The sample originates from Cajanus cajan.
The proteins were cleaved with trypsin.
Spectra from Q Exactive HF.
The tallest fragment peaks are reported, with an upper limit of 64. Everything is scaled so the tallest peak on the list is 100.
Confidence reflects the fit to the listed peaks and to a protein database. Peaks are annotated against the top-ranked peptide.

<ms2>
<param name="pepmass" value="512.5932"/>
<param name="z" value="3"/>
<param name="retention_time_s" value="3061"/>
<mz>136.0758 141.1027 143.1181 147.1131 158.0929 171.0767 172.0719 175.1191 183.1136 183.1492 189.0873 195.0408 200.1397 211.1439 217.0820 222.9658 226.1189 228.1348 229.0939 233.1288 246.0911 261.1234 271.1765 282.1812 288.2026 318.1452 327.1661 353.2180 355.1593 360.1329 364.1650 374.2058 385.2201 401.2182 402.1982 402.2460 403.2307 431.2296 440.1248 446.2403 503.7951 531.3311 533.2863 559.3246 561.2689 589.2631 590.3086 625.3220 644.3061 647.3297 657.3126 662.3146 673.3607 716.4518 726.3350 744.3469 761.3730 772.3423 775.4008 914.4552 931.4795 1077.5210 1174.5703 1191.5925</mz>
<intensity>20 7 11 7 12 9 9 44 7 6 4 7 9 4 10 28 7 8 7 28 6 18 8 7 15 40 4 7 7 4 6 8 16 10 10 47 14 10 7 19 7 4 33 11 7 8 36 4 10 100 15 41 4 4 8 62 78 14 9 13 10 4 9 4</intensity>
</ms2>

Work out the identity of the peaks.
175.1191 [y1+]; 288.2026 [y2+]; 402.2460 [y3+]; 533.2863 [y4+]; 590.3086 [y5+]; 647.3297 [y6+]; 761.3730 [y7+]; 931.4795 [y9+]; 1191.5925 [y11+]; 217.0820 [b2+]; 662.3146 [b6+]; 775.4008 [b7+]; 158.0929 [y1-NH3+]; 271.1765 [y2-NH3+]; 385.2201 [y3-NH3+]; 744.3469 [y7-NH3+]; 914.4552 [y9-NH3+]; 1077.5210 [y10-NH3+]; 1174.5703 [y11-NH3+]; 327.1661 [b3-H2O+]; 644.3061 [b6-H2O+]; 189.0873 [a2+]; 172.0719 [int. NG]; 200.1397 [int. IN-CO]; 228.1348 [int. IN]; 229.0939 [int. NGG]; 233.1288 [int. PY-CO]; 246.0911 [int. MN]; 261.1234 [int. PY]; 318.1452 [int. PYG]; 360.1329 [int. NGGM]; 431.2296 [int. PYGI]; 446.2403 [int. KPYG]; 136.0758 [Y immonium]

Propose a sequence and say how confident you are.
TDKPYGINGGMNLR
Certainty: confident, 99%

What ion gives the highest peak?
It is y6+ at m/z 647.3297: the last 6 residues (GGMNLR), charge 1+.

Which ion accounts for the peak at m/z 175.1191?
Assignment for m/z 175.1191: y1+, i.e. the last residue (R), charge 1+.

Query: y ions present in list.
y1, y2, y3, y4, y5, y6, y7, y9 and y11.